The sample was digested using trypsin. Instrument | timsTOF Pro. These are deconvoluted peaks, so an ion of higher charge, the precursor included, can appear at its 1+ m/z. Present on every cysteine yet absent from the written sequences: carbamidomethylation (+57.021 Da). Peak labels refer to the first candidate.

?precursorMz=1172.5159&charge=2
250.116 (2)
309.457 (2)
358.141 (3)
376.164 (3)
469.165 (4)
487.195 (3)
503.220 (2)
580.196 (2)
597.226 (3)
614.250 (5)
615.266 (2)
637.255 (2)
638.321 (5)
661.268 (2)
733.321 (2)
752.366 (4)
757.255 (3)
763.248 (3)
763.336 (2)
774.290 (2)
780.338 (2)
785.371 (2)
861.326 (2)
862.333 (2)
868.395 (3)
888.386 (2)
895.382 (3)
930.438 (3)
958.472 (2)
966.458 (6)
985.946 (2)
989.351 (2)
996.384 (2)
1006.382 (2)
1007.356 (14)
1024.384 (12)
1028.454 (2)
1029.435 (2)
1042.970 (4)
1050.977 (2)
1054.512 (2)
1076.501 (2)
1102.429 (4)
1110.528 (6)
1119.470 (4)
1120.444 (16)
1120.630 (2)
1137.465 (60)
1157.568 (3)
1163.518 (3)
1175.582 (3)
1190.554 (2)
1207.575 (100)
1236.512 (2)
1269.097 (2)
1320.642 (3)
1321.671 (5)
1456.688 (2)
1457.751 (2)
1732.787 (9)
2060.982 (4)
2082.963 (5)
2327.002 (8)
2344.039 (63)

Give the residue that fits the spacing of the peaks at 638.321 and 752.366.
A gap of 114.045 fits asparagine (N), residue mass 114.043.

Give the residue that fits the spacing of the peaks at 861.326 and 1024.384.
Gap of 163.058 observed, consistent with residue mass 163.063 for tyrosine (Y).

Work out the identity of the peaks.
638.321: y5, 752.366: y6 +N, 966.458: y8 +VD, 1110.528: y10 +GS, 1207.575: y11 +P, 1320.642: y12 +I, 1050.977: y18^2+, 358.141: b3 +DQN, 614.250: b5 +QQ, 774.290: b6 +C, 861.326: b7 +S, 1024.384: b8 +Y, 1137.465: b9 +I, 1190.554: y11-NH3, 2082.963: y18-H2O, 469.165: b4-NH3, 597.226: b5-NH3, 757.255: b6-NH3, 1006.382: b8-H2O, 1007.356: b8-NH3, 1119.470: b9-H2O, 1120.444: b9-NH3, 996.384: a8, 1163.518: prec-H2O^2+, 2344.039: prec

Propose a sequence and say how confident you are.
- DQNQQCSYIPGSVDNYQTAR: 0.99